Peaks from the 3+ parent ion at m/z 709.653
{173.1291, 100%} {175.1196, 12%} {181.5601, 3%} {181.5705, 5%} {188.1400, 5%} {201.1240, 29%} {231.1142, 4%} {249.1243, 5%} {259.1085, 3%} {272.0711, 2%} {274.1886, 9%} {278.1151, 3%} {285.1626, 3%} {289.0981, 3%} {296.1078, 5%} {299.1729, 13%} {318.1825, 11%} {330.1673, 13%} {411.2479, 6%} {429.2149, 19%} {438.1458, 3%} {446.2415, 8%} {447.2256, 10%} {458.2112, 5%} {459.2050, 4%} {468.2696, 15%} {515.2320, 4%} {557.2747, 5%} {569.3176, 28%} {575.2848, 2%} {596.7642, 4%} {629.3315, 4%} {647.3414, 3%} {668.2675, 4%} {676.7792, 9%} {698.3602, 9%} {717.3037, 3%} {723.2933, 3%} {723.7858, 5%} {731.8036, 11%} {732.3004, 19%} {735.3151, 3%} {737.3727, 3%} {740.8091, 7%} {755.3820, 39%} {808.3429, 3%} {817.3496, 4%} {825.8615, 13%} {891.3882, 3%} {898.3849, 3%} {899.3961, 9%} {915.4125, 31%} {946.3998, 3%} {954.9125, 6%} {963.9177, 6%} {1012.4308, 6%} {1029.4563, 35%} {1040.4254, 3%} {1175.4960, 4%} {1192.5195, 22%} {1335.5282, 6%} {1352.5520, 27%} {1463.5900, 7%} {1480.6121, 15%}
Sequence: TVEFK(+42.01)QC(+57.02)YNC(+57.02)GETGHVR
Certainty: 99%
Alternative assignments: none in contention
Theoretical neutral mass: 2125.9310 Da
Intensity explained: 91%
Bond coverage: 15 of 16
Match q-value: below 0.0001
Protein match: Zinc finger protein GIS2 (GIS2, P53849)
Protein positions: 43-59
Precursor neutral mass: 2125.937 Da
Residues the ladder does not order: T1-V2
Fragment matches: 173.1291 is a2, 755.3820 is y7, 1029.4563 is y9, 915.4125 is y8, 201.1240 is b2, 569.3176 is y5, 1352.5520 is y11, 1192.5195 is y10, 429.2149 is internal EFK(+42.01)-H2O, 732.3004 is y12-NH3++, 1480.6121 is y12, 468.2696 is y4, 825.8615 is y13++, 330.1673 is b3, 299.1729 is internal K(+42.01)Q, 175.1196 is y1, 318.1825 is internal FK(+42.01), 731.8036 is y12-H2O++, 447.2256 is internal EFK(+42.01), 698.3602 is y6, 676.7792 is y11++, 274.1886 is y2, 899.3961 is y14++, 446.2415 is internal FK(+42.01)Q, 740.8091 is y12++, 1463.5900 is y12-NH3, 411.2479 is y3, 1012.4308 is y9-NH3, 1335.5282 is y11-NH3, 963.9177 is y15++, 954.9125 is y15-H2O++, 458.2112 is y8++, 817.3496 is y13-NH3++, 515.2320 is y9++, 668.2675 is y11-NH3++, 629.3315 is b5-H2O, 459.2050 is internal K(+42.01)QC(+57.02), 596.7642 is y10++, 1175.4960 is y10-NH3, 289.0981 is internal QC(+57.02), 898.3849 is y8-NH3, 438.1458 is internal C(+57.02)YN, 737.3727 is y7-H2O, 278.1151 is internal YN, 647.3414 is b5, 285.1626 is y5++, 575.2848 is internal EFK(+42.01)Q

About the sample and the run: This sample is of Saccharomyces cerevisiae origin. Conditions of this sample: material: cells; medium: medium lacking leucine and uracil. Digested with trypsin. Fragmentation was carried out by HCD, with Orbitrap Eclipse as the instrument.